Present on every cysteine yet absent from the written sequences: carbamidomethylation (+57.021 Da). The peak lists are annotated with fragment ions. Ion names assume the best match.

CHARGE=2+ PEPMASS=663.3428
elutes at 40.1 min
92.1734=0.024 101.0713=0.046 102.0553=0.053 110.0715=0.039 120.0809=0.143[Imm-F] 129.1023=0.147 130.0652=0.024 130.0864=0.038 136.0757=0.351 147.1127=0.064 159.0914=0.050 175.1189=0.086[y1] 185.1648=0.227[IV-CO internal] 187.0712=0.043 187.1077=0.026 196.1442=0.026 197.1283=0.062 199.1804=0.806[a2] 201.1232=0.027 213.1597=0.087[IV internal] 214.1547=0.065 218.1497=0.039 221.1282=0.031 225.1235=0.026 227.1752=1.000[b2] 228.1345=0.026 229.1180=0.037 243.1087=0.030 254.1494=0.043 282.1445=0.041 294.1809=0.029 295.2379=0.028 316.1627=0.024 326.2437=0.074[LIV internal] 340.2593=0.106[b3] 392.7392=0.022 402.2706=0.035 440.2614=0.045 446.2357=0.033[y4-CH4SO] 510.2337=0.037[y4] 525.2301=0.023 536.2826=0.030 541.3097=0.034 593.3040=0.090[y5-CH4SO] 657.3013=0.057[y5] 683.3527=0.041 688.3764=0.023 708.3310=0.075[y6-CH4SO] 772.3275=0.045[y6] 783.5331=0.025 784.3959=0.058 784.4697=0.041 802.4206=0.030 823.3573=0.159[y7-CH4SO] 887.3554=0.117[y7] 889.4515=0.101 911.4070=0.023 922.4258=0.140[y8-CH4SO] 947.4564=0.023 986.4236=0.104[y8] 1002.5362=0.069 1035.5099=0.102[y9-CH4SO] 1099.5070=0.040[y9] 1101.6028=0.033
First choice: ILIVDDFSTM(ox)R (almost certain, 99%)
Cleavages seen: 7 of 10
Protein: Chemotaxis protein CheY-3 (cheY, B6EJB9)
Location: 3-13
Species: Aliivibrio salmonicida
Observed mass: 1324.671 Da

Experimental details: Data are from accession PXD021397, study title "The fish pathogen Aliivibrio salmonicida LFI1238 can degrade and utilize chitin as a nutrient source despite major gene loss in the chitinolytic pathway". Material from Aliivibrio salmonicida LFI1238 was analysed. Recorded for this sample: strain: LFI1238; medium: minimal medium with 1% beta-chitin as sole carbon source; time: mid-exponential phase. Digest: trypsin. Instrument = Q Exactive; fragmentation = HCD.